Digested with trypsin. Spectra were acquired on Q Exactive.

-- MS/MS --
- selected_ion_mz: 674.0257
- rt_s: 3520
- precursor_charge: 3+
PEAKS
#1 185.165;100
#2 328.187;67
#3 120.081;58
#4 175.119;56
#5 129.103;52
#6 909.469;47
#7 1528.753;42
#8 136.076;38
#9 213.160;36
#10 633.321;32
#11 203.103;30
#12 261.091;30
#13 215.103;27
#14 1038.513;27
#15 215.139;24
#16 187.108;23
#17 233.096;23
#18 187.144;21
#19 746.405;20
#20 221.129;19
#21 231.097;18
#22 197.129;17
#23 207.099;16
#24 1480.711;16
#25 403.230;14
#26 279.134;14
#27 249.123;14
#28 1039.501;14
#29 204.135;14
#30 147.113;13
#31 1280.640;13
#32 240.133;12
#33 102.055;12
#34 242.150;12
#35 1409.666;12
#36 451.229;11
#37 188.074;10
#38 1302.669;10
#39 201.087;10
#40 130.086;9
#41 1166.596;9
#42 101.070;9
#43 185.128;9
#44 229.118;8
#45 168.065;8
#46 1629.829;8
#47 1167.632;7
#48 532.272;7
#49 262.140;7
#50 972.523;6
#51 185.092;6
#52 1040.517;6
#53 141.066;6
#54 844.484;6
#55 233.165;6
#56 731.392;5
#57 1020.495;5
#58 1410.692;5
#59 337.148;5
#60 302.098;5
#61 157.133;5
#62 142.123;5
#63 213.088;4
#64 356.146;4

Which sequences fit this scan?
  VIDVIAENKEYLTELDR [confident]

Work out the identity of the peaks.
102.055: imm(E) | 136.076: imm(Y) | 157.133: int. IA-CO | 175.119: y1 | 185.128: int. IA | 185.165: a2 | 187.108: int. DV-CO | 187.144: int. LT-CO | 197.129: int. LT-H2O | 201.087: int. AE | 203.103: int. TE-CO | 213.088: int. TE-H2O | 213.160: b2 | 215.103: int. DV | 215.139: int. LT | 229.118: int. ID | 231.097: int. TE | 328.187: b3 | 403.230: y3 | 532.272: y4 | 633.321: y5 | 746.405: y6 | 909.469: y7 | 1020.495: y8-H2O | 1038.513: y8 | 1166.596: y9 | 1280.640: y10 | 1480.711: y12

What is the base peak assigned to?
The signal at m/z 185.165 is annotated a2: the first 2 residues (VI), charge 1+, minus CO.

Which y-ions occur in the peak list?
y1, y3, y4, y5, y6, y7, y8, y9, y10 and y12.